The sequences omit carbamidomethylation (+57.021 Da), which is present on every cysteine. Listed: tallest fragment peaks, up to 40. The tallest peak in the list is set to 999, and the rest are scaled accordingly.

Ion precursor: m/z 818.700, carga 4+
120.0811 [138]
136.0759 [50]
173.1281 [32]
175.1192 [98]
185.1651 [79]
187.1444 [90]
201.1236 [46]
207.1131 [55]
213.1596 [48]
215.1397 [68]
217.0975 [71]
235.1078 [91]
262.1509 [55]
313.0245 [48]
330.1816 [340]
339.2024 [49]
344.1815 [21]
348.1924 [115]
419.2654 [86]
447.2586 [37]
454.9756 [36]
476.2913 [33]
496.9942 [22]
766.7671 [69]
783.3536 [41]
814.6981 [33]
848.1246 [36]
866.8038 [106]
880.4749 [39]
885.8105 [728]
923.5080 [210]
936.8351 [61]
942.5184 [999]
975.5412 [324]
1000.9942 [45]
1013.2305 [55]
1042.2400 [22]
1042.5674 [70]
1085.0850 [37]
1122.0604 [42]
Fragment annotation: 175.1192: y1 +R | 766.7671: y19^3 | 866.8038: y22^3 +GQD | 885.8105: y23^3 +G | 923.5080: y24^3 +I | 942.5184: y25^3 +G | 975.5412: y26^3 +V | 1013.2305: y27^3 +L | 1042.2400: y28^3 +S | 235.1078: b2 +FS | 348.1924: b3 +L | 447.2586: b4 +V | 217.0975: b2-H2O | 330.1816: b3-H2O | 207.1131: a2 | 419.2654: a4 | 173.1281: SL-CO internal | 185.1651: LV-CO internal | 187.1444: TL-CO internal | 201.1236: SL internal | 213.1596: LV internal | 215.1397: TL internal | 120.0811: immonium F | 1042.5674: y28^3 iso1
Peptide: FSLVGIGGQDLNEGNRTLTLALIWQLMRR [90%]
PTMs: none
Theoretical neutral mass: 3270.7659 Da
Matched intensity: 86%
Cleavages seen: 9 of 28
Neutral mass: 3270.771 Da

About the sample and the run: The sample originates from Homo sapiens. The proteins were cleaved with trypsin. Fragmentation mode: HCD.